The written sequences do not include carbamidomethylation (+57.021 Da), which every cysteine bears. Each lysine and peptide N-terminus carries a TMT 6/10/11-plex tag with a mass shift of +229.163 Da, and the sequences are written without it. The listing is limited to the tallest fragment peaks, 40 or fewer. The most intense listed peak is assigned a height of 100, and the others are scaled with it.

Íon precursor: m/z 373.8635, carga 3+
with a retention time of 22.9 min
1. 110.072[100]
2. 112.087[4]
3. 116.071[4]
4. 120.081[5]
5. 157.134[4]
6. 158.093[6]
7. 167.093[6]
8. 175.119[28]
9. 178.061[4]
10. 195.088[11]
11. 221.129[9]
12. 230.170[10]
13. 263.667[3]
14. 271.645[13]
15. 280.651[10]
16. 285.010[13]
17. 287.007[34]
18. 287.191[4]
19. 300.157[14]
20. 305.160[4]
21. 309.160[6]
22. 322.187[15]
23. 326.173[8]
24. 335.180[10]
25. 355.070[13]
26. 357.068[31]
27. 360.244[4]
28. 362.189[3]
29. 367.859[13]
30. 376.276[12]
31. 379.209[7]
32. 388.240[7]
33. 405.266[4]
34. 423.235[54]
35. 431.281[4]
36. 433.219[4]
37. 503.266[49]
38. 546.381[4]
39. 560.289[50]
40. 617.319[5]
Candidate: GTDGHTFR - 99%
Modifications: only the fixed ones; Chemical formula: C45[13C]4H75N14[15N]O15; Monoisotopic mass: 1118.5672 Da; Error: +1.3 ppm; Matched intensity: 71%; Bond coverage: 7 of 7; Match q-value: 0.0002; Protein: Ectonucleoside triphosphate diphosphohydrolase 5 (Entpd5, Q9WUZ9); Location: 261-268; Neutral mass: 1118.569 Da
Annotation: H immonium at 110.072 | R-NH3 immonium at 112.087 | F immonium at 120.081 | y1-NH3 at 158.093 | internal-GH-CO at 167.093 | y1 at 175.119 | internal-GH at 195.088 | whole tag at 230.170 | y4-H2O++ at 271.645 | y4++ at 280.651 | b1 at 287.191 | y5-H2O++ at 300.157 | y2-NH3 at 305.160 | y5++ at 309.160 | y2 at 322.187 | a2 at 360.244 | precursor-H2O+++ at 367.859 | b2 at 388.240 | y3 at 423.235 | b3 at 503.266 | b4 at 560.289 | y5 at 617.319

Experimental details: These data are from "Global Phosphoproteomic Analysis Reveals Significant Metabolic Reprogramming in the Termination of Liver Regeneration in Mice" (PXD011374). The origin of the sample is Mus musculus. Proteolysis: trypsin. Instrument: Q Exactive Plus; fragmentation: HCD.